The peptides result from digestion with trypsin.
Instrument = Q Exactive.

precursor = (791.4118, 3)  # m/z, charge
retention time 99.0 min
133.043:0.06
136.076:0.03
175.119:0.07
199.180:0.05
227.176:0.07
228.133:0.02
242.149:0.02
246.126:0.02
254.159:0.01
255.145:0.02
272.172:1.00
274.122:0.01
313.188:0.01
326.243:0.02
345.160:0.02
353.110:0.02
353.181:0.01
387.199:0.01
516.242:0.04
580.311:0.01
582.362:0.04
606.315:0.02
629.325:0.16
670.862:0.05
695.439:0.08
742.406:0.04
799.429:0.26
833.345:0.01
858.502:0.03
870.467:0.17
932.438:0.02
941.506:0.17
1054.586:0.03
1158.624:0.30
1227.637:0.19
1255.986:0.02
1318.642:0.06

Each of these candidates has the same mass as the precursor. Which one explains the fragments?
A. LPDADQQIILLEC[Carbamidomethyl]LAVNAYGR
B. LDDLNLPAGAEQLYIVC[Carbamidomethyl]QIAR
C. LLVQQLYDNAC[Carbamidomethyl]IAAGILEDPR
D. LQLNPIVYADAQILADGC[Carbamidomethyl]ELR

C: LLVQQLYDNAC[Carbamidomethyl]IAAGILEDPR. Matches among the b and y ions: 1 for A, 1 for B, 17 for C and 2 for D.

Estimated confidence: secure
Identified fragments: 175.119 [y1+] | 272.172 [y2+] | 387.199 [y3+] | 516.242 [y4+] | 629.325 [y5+] | 742.406 [y6+] | 799.429 [y7+] | 870.467 [y8+] | 941.506 [y9+] | 1054.586 [y10+] | 227.176 [b2+] | 326.243 [b3+] | 582.362 [b5+] | 695.439 [b6+] | 858.502 [b7+] | 1158.624 [b10+] | 1318.642 [b11+] | 254.159 [y2-H2O+] | 255.145 [y2-NH3+] | 199.180 [a2+] | 228.133 [int. VQ] | 242.149 [int. QL] | 246.126 [int. C[Carbamidomethyl]I-CO] | 274.122 [int. C[Carbamidomethyl]I] | 313.188 [int. IAAG] | 345.160 [int. AC[Carbamidomethyl]I] | 133.043 [immonium C(cam)] | 136.076 [immonium Y]